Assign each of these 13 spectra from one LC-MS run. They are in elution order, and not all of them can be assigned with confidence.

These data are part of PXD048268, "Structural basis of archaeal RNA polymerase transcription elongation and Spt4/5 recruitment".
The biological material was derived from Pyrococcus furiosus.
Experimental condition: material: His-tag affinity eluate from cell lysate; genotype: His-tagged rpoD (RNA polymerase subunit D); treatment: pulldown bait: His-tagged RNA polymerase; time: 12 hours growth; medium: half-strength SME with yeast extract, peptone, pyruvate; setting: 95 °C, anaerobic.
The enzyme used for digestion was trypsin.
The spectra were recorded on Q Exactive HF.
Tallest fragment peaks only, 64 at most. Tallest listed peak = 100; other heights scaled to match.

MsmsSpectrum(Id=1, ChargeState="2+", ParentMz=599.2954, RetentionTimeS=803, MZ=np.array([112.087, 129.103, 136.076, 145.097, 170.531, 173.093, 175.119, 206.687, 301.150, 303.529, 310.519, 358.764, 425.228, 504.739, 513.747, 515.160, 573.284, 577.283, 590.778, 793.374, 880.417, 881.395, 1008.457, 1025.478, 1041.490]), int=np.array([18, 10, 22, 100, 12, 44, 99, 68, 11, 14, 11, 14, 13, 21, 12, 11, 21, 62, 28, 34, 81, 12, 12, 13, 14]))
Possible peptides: {"TAQSGYMQRR": 0.90}
Modifications: none
Precursor mass error: +3.5 ppm
Share of listed intensity explained: 67%
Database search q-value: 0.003
Order not fixed by the main ion series: T1-A2, S4-R9
Ions assigned: 175.12: y1 +R | 1025.48: y8 | 173.09: b2 +TA | 301.15: b3 +Q | 573.28: y4-NH3 | 793.37: y6-NH3 | 880.42: y7-NH3 | 1008.46: y8-NH3 | 504.74: y8-NH3(2+) | 145.10: a2 | 590.78: precursor-NH3(2+) | 112.09: Imm-R-NH3 | 136.08: Imm-Y

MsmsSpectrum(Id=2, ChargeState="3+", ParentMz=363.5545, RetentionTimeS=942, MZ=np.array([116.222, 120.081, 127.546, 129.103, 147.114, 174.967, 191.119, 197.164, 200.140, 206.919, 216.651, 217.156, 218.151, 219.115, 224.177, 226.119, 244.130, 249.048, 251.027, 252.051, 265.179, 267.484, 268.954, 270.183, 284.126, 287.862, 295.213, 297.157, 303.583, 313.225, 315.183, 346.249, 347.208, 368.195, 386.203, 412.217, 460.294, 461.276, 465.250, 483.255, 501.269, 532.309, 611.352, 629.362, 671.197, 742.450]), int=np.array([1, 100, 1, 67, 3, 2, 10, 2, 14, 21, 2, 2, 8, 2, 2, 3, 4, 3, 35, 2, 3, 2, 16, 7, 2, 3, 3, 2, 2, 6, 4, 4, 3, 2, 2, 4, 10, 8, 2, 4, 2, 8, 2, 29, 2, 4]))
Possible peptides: {"FAKLPADKAK": 0.99}
Modifications: none
Precursor mass error: +2.5 ppm
Share of listed intensity explained: 70%
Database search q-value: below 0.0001
From protein: DNA-directed RNA polymerase subunit Rpo4 (rpo4, Q8U216)
Order not fixed by the main ion series: F1-A2
Ions assigned: 147.11: y1 +K | 218.15: y2 +A | 346.25: y3 +K | 461.28: y4 +D | 532.31: y5 +A | 629.36: y6 +P | 315.18: y6(2+) | 742.45: y7 +L | 219.12: b2 +FA | 347.21: b3 +K | 460.29: b4 +L | 129.10: y1-H2O | 200.14: y2-H2O | 611.35: b6-NH3 | 191.12: a2 | 244.13: int DK | 284.13: int PAD | 313.23: int AKL | 386.20: int ADKA | 483.26: int PADKA | 120.08: Imm-F

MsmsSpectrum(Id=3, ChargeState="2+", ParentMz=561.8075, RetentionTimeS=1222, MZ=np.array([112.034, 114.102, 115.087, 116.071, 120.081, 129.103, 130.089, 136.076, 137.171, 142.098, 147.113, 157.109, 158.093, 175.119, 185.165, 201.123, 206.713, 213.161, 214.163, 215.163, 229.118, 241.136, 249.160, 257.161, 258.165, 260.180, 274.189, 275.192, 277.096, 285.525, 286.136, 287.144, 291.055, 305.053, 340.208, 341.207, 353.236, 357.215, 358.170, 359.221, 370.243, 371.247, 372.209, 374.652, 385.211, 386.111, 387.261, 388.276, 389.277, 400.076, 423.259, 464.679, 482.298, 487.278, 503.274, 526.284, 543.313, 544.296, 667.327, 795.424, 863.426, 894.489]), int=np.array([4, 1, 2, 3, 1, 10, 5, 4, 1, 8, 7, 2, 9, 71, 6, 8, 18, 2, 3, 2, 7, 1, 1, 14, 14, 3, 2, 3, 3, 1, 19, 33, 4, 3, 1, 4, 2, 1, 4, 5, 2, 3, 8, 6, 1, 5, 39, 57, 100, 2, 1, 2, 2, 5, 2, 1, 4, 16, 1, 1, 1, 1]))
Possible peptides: {"VEVKEDYIK": 0.90}
Modifications: none
Precursor mass error: +3.2 ppm
Share of listed intensity explained: 9%
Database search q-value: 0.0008
From protein: DUF2067 domain-containing protein (PF0051, Q8U4N0)
Order not fixed by the main ion series: V1-E2, E5-D6
Ions assigned: 147.11: y1 +K | 423.26: y3 +YI | 667.33: y5 +ED | 795.42: y6 +K | 894.49: y7 +V | 229.12: b2 +VE | 863.43: b7 | 129.10: y1-H2O | 130.09: y1-NH3 | 503.27: y8-H2O(2+) | 201.12: a2 | 136.08: Imm-Y

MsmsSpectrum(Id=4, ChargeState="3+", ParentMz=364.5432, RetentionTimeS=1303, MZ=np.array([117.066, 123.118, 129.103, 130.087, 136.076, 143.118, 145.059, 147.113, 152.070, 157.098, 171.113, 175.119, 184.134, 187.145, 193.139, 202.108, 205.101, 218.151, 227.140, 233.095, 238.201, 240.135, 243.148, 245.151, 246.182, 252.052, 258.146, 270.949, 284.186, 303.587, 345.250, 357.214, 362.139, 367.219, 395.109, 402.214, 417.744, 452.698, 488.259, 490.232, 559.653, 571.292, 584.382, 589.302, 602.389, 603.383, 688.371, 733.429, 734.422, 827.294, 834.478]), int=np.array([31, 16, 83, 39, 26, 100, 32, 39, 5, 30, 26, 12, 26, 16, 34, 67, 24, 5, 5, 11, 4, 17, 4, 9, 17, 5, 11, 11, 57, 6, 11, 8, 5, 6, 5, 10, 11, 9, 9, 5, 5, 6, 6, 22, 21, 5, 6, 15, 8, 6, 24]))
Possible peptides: {"SGLTMEKVVK": 0.99}
Modifications: none
Precursor mass error: +2.0 ppm
Share of listed intensity explained: 39%
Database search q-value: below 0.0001
From protein: DNA-directed RNA polymerase subunit Rpo1C (rpo1C, Q8U0M5)
Order not fixed by the main ion series: S1-G2, E6-K7
Ions assigned: 147.11: y1 +K | 246.18: y2 +V | 345.25: y3 +V | 602.39: y5 +EK | 733.43: y6 +M | 367.22: y6(2+) | 834.48: y7 +T | 417.74: y7(2+) | 145.06: b2 +SG | 258.15: b3 +L | 490.23: b5 +TM | 129.10: y1-H2O | 130.09: y1-NH3 | 584.38: y5-H2O | 240.14: b3-H2O | 117.07: a2 | 357.21: int EKV | 362.14: int TME

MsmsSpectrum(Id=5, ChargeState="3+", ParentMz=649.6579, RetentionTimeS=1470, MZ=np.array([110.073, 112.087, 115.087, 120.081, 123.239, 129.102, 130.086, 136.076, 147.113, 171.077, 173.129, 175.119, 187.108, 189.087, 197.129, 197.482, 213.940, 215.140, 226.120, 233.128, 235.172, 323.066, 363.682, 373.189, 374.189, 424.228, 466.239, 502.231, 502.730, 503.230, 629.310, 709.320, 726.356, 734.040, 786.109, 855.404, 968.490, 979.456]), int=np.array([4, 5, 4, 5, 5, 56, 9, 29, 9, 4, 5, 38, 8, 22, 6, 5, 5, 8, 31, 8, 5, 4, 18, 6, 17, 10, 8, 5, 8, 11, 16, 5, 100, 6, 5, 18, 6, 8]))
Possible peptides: {"SEKYKDVEIEPYYQR": 0.90}
Modifications: none
Precursor mass error: +5.0 ppm
Share of listed intensity explained: 52%
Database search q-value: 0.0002
From protein: CBS domain-containing protein (PFDSM3638_09190, A0A5C0XRM8)
Order not fixed by the main ion series: S1-E8, Y13-Q14
Ions assigned: 175.12: y1 +R | 466.24: y3 +YQ | 629.31: y4 +Y | 726.36: y5 +P | 363.68: y5(2+) | 855.40: y6 +E | 968.49: y7 +I | 979.46: b8 | 709.32: y5-NH3 | 189.09: a2 | 112.09: Imm-R-NH3 | 136.08: Imm-Y

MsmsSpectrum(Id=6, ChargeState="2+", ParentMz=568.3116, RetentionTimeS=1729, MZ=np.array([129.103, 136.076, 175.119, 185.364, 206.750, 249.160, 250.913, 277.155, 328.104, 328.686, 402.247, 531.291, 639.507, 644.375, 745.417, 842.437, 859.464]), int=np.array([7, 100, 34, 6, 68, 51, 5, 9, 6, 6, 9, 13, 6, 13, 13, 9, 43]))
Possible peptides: {"LYNTLENIR": 0.99}
Modifications: none
Precursor mass error: +4.7 ppm
Share of listed intensity explained: 74%
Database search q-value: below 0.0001
From protein: Cysteine--tRNA ligase (cysS, Q8U227)
Order not fixed by the main ion series: L1-Y2, N7-I8
Ions assigned: 175.12: y1 +R | 402.25: y3 +NI | 531.29: y4 +E | 644.38: y5 +L | 745.42: y6 +T | 859.46: y7 +N | 277.16: b2 +LY | 842.44: y7-NH3 | 249.16: a2 | 136.08: Imm-Y

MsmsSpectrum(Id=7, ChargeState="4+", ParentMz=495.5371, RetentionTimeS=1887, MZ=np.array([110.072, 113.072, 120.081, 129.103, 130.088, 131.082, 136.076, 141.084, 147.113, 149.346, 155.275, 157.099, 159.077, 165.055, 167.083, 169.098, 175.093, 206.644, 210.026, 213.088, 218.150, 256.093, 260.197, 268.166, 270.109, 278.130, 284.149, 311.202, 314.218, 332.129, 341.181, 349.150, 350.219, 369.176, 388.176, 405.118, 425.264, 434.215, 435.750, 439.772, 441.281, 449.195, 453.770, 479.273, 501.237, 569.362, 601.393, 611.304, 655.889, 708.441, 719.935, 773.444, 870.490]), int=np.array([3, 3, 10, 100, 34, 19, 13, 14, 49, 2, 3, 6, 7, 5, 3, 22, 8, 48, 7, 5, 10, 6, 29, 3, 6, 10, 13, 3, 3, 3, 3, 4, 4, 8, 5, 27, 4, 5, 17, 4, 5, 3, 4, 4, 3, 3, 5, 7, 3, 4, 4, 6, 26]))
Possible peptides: {"ASDPAVKALGAKPGDVIEIK": 0.90}
Modifications: none
Precursor mass error: +4.7 ppm
Share of listed intensity explained: 55%
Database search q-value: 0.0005
From protein: DNA-directed RNA polymerase subunit Rpo5 (rpo5, Q8U0M2)
Order not fixed by the main ion series: A1-S2, D3-V6, A8-K12, G14-D15, V16-E18
Ions assigned: 147.11: y1 +K | 260.20: y2 +I | 601.39: y5 +VIE | 773.44: y7 +GD | 870.49: y8 +P | 435.75: y8(2+) | 655.89: y13(2+) | 719.94: y14(2+) +K | 159.08: b2 +AS | 129.10: y1-H2O | 130.09: y1-NH3 | 256.09: b3-H2O | 131.08: a2 | 268.17: int PAV | 270.11: int PGD | 369.18: int PGDV | 611.30: int PGDVIE

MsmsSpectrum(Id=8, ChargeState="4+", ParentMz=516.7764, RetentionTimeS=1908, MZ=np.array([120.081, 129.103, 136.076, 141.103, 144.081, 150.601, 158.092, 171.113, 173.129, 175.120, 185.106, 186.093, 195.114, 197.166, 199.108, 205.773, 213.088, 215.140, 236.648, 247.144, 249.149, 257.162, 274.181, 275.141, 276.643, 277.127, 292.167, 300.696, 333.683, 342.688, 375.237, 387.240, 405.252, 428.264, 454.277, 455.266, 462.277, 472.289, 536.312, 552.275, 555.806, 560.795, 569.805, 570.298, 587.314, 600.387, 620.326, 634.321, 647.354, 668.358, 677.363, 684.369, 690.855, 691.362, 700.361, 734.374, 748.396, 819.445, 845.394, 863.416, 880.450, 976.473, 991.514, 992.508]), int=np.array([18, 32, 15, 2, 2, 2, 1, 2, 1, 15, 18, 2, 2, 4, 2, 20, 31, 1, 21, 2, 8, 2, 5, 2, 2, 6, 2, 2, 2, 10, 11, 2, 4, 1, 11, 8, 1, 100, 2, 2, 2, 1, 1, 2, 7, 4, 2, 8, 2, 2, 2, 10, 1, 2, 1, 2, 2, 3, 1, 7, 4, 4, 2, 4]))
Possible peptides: {"KYLGGQTDKFEIPDPTVR": 0.99}
Modifications: none
Precursor mass error: +3.7 ppm
Share of listed intensity explained: 68%
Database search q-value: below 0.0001
From protein: DNA-directed RNA polymerase subunit beta (PF1564, Q8U0M3)
Order not fixed by the main ion series: K1-Y2, G5-Q6, T16-V17
Ions assigned: 175.12: y1 +R | 375.24: y3 +TV | 472.29: y4 +P | 236.65: y4(2+) | 587.31: y5 +D | 684.37: y6 +P | 342.69: y6(2+) | 292.17: b2 +KY | 405.25: b3 +L | 462.28: b4 +G | 647.35: b6 +GQ | 748.40: b7 +T | 863.42: b8 +D | 991.51: b9 +K | 569.81: b10(2+) +F | 634.32: b11(2+) +E | 690.86: b12(2+) +I | 158.09: y1-NH3 | 257.16: y2-NH3 | 454.28: y4-H2O | 455.27: y4-NH3 | 570.30: y5-NH3 | 333.68: y6-H2O(2+) | 700.36: y12-H2O(2+) | 275.14: b2-NH3 | 387.24: b3-H2O | 560.80: b10-H2O(2+) | 171.11: int LG | 199.11: int PT | 213.09: int PD | 120.08: Imm-F | 136.08: Imm-Y | 691.36: b12(2+) iso1

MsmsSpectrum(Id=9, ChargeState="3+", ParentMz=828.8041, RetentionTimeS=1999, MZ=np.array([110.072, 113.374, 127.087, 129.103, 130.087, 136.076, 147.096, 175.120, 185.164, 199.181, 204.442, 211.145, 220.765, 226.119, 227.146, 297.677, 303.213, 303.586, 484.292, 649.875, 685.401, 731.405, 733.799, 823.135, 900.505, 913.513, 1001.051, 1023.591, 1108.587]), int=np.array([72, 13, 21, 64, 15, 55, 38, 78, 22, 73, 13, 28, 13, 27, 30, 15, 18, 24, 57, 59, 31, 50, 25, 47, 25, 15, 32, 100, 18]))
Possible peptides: {"IRVDTRGHLLHYPQIPLVNSR": 0.90}
Modifications: none
Precursor mass error: +1.3 ppm
Share of listed intensity explained: 63%
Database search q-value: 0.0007
From protein: DNA-directed RNA polymerase subunit beta (PF1564, Q8U0M3)
Order not fixed by the main ion series: I1-D4, T5-H11, P13-I15, P16-S20
Ions assigned: 175.12: y1 +R | 685.40: y6 | 1023.59: y9 +PQI | 1001.05: y17(2+) | 484.29: b4 | 649.88: b11(2+) | 731.41: b12(2+) +Y | 900.51: b15(2+) +PQI | 127.09: b2-NH3(2+) | 823.14: precursor-NH3(3+) | 211.15: int IP | 226.12: int PQ | 110.07: Imm-H | 136.08: Imm-Y

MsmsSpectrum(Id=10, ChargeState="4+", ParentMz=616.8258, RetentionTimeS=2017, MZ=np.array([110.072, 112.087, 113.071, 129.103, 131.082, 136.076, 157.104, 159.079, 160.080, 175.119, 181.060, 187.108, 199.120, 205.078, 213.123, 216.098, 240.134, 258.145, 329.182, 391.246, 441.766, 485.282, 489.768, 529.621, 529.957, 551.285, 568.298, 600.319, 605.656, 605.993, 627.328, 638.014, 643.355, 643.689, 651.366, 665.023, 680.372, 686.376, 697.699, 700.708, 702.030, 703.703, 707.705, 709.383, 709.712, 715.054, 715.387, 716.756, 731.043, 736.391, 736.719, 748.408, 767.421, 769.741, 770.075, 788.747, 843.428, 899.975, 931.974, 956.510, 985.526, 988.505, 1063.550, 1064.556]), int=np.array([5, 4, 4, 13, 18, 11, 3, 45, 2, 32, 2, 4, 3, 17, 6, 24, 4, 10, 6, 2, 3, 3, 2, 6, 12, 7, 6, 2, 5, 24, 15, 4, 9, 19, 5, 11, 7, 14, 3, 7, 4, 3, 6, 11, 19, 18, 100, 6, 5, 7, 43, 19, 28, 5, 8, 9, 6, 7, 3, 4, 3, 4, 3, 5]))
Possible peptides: {"TGVSQLLDRTNYM[Oxidation]STLSHLRR": 0.90}
Modifications: oxidation on M13
Precursor mass error: +3.6 ppm
Share of listed intensity explained: 23%
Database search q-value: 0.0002
From protein: DNA-directed RNA polymerase subunit beta (PF1564, Q8U0M3)
Order not fixed by the main ion series: T1-G2, S4-M13, L16-R20
Ions assigned: 175.12: y1 +R | 391.25: y6(2+) | 441.77: y7(2+) +T | 485.28: y8(2+) +S | 736.39: y18(3+) | 159.08: b2 +TG | 258.15: b3 +V | 651.37: y5-NH3 | 240.13: b3-H2O | 568.30: b6-H2O | 131.08: a2 | 329.18: int SQL | 110.07: Imm-H | 112.09: Imm-R-NH3 | 136.08: Imm-Y

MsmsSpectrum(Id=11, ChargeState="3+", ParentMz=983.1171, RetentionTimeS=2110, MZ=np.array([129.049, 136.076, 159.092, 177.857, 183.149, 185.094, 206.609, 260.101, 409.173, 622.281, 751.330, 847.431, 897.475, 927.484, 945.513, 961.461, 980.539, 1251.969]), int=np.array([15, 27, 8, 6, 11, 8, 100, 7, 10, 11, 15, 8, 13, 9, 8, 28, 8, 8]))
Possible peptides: {"KMSAVEVTVPDTYDDDGYPIEGGVM[Oxidation]DK": 0.60}
Ions assigned: 409.17: y3 +M[Oxidation]DK | 622.28: y6 +GGV | 751.33: y7 +E | 961.46: y9 +PI | 945.51: b9 | 927.48: b9-H2O | 136.08: Imm-Y

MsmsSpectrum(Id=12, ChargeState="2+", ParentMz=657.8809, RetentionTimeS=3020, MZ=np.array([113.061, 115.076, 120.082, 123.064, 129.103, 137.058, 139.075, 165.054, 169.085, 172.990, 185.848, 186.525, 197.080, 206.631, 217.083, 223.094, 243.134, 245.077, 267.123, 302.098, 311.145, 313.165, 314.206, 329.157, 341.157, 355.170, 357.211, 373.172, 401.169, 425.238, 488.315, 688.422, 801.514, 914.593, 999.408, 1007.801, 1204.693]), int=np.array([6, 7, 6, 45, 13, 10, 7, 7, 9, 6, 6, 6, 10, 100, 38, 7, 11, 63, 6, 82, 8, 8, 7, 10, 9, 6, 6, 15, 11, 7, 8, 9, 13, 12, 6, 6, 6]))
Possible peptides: {"DEGVILSILEVK": 0.99}
Modifications: none
Precursor mass error: +2.3 ppm
Share of listed intensity explained: 49%
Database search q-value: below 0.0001
From protein: DNA-directed RNA polymerase subunit Rpo7 (rpo7, Q8U439)
Order not fixed by the main ion series: D1-E2, S7-I8, L9-K12
Ions assigned: 488.32: y4 | 688.42: y6 +SI | 801.51: y7 +L | 914.59: y8 +I | 245.08: b2 +DE | 302.10: b3 +G | 401.17: b4 +V | 129.10: y1-H2O | 357.21: y3-H2O | 217.08: a2 | 373.17: a4 | 243.13: int LE | 314.21: int ILS

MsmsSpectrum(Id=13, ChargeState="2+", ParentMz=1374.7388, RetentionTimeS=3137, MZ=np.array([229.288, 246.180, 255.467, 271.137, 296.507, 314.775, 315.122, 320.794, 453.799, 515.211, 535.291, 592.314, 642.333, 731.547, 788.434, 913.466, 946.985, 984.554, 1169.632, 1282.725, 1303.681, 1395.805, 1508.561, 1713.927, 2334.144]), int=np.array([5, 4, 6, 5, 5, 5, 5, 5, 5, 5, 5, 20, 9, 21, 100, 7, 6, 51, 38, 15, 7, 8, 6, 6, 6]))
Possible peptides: {"GEVDNLNGVIENVLIGQPVPVGTGMVK": 0.90}
Modifications: none
Precursor mass error: +3.7 ppm
Share of listed intensity explained: 70%
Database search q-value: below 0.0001
From protein: DNA-directed RNA polymerase subunit Rpo1C (rpo1C, Q8U0M5)
Order not fixed by the main ion series: G1-N5, L6-V13, G16-Q17, P18-V19, P20-V21, T23-M25, V26-K27
Ions assigned: 246.18: y2 +VK | 535.29: y5 +TGM | 592.31: y6 +G | 788.43: y8 +PV | 984.55: y10 +PV | 1169.63: y12 +GQ | 1282.73: y13 +I | 1395.81: y14 +L | 515.21: b5